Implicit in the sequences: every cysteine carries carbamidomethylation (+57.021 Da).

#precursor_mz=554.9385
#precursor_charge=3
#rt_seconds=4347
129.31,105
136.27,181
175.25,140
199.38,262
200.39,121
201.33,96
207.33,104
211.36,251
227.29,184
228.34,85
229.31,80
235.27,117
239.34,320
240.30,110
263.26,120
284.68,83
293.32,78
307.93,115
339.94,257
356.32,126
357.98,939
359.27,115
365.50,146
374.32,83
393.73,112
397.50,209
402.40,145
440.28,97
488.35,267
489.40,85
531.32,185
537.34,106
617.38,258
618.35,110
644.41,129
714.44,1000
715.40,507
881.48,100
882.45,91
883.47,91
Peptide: [Delta:H(2)C(2)]-VLYEM[Oxidation]DGVPEELAR
ID confidence: 90%
Other possibilities: nothing close
Precursor error: -2.0 ppm; Matched intensity: 56%; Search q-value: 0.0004; Order not fixed by the main ion series: V1-L2, M5-V8, L12-A13
Ion assignments: 175.25 y1, 359.27 y3, 488.35 y4, 617.38 y5, 714.44 y6, 357.98 y6 2+, 239.34 b2, 402.40 b3, 531.32 b4, 374.32 a3, 136.27 imm Y, 489.40 y4 isotope, 618.35 y5 isotope, 715.40 y6 isotope

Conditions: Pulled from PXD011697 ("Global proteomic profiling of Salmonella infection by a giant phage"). Sample details: organism: Salmonella enterica serovar Typhimurium; material: cells; medium: M9CA medium with glucose. Protease: trypsin. Measured on Orbitrap Fusion Lumos. Fragments were measured at unit resolution, so match them within 0.5 m/z.